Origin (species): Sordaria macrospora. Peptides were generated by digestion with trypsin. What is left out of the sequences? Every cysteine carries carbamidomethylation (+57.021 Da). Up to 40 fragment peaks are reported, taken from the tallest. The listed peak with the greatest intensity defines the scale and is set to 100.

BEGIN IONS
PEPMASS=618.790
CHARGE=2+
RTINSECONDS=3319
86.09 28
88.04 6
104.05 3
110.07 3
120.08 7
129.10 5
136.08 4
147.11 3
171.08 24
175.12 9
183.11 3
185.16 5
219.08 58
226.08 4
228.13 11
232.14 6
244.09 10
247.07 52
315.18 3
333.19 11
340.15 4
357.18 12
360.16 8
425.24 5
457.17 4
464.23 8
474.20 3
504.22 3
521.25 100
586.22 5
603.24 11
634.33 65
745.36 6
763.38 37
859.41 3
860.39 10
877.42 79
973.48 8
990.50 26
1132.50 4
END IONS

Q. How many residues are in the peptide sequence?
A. Residues: 11.

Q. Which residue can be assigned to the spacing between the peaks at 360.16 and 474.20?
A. A residue mass of 114.04, that of asparagine (N), matches the observed gap of 114.04.

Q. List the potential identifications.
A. DMLNEIGMTGR (secure)

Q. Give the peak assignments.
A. a1 = 88.04, immonium M = 104.05, y1 = 175.12, a2 = 219.08, internal NE-18 = 226.08, internal LN = 228.13, y2 = 232.14, internal NE = 244.09, b2 = 247.07, y3-18 = 315.18, y3 = 333.19, internal LNE = 357.18, b3 = 360.16, b4-17 = 457.17, y4 = 464.23, b4 = 474.20, y5-17 = 504.22, y5 = 521.25, b5-17 = 586.22, b5 = 603.24, y6 = 634.33, y7-18 = 745.36, y7 = 763.38, y8-18 = 859.41, y8-17 = 860.39, y8 = 877.42, y9-17 = 973.48, y9 = 990.50

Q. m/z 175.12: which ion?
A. m/z 175.12 represents y1, namely the last residue (R), charge 1+.

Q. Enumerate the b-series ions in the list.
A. b2, b3, b4 and b5.

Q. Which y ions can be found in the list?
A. y1, y2, y3, y4, y5, y6, y7, y8 and y9.